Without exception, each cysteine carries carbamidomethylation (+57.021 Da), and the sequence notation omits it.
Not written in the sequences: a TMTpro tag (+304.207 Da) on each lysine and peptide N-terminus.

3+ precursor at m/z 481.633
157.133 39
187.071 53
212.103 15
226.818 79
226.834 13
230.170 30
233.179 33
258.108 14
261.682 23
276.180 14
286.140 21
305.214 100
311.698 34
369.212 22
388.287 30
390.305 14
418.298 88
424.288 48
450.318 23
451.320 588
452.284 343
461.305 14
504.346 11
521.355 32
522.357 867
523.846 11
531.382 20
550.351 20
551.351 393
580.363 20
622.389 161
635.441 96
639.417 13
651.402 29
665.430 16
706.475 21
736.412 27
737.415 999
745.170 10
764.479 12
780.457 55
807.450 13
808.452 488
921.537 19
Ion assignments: 451.320 = y1 +K, 522.357 = y2 +A, 261.682 = y2++, 635.441 = y3 +L, 706.475 = y4 +A, 452.284 = b1 +F, 551.351 = b2 +V, 622.389 = b3 +A, 737.415 = b4 +D, 808.452 = b5 +A, 921.537 = b6 +L, 504.346 = y2-H2O, 424.288 = a1, 780.457 = a5, 187.071 = internal-AD, 258.108 = internal-ADA, 286.140 = internal-VAD, 305.214 = whole tag
Peptide matches:
* FVADALAK (secure)
Modifications: only the fixed ones
Matched intensity: 87%
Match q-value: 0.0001
Residues whose order the peaks leave open: none

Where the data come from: Protein digestion was performed with trypsin. Instrument for these spectra: Orbitrap Fusion Lumos.